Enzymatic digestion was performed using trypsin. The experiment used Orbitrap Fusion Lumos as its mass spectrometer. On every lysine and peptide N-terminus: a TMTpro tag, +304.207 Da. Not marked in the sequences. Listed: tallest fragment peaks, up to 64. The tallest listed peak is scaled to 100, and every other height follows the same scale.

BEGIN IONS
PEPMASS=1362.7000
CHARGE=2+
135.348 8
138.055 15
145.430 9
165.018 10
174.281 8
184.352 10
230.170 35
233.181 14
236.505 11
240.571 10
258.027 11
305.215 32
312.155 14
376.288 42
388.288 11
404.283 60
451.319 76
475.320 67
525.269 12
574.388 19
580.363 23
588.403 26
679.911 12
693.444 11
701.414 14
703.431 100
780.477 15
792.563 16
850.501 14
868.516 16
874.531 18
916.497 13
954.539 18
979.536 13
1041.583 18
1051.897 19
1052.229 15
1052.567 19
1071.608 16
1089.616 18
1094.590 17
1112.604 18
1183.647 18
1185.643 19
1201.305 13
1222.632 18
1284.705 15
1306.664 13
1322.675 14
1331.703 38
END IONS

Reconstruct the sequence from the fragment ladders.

The precursor, m/z 1362.7000 with charge state 2+, has neutral mass 2723.385 Da.

The y series goes from the C-terminus, and its starting value is water plus a proton (19.018):
y1 451.319: +432.301 = K(+304.21)
y2 580.363: +129.044 = E
y3 693.444: +113.081 = L/I
y4 780.477: +87.033 = S
y6 954.539: +174.062 = a gap that fits A + C, or S + S (order open)
y7 1041.583: +87.044 = S
y8 1112.604: +71.021 = A
y9 1183.647: +71.043 = A
y10 1284.705: +101.058 = T
Interval from the last y ion to the full peptide (MH+): 1439.69 = residues left unassigned

b-ion ladder, read starting at the N-terminus, from a single proton (1.007):
b1 404.283: +403.276 = V with the terminal +304.21
b2 475.320: +71.037 = A
b3 588.403: +113.083 = L/I
b4 703.431: +115.028 = D
b5 850.501: +147.070 = F
b6 979.536: +129.035 = E
b8 1222.632: +243.096 = a gap that fits D + Q, or E + N, or G + W (order open)

From b 1222.632, y 1284.705 and the neutral mass: 218.06 = a gap that fits A + M(+15.99), or M + S (order open)

Putting the steps together: VALDFE<gap 243.096><gap 218.06>TAAS<gap 174.062>SLEK. This is not a full sequence. Each L may be isoleucine.

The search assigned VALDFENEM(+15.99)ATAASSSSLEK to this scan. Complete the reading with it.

NE accounts for the 243.096 gap (calc. 243.086).
M(+15.99)A accounts for the 218.06 gap (calc. 218.073).
SS accounts for the 174.062 gap (calc. 174.064).
Total: 2723.382 Da calculated, 2723.385 Da from the precursor.

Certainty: secure, 99%
Ions assigned: tag ion at 305.215 | a_1 at 376.288 | b_1 at 404.283 | y_1 at 451.319 | b_2 at 475.320 | y_2 at 580.363 | b_3 at 588.403 | y_3 at 693.444 | b_4 at 703.431 | y_4 at 780.477 | b_5 at 850.501 | y_6 at 954.539 | b_6 at 979.536 | y_7 at 1041.583 | y_8-H2O at 1094.590 | y_8 at 1112.604 | y_9 at 1183.647 | b_8 at 1222.632 | y_10 at 1284.705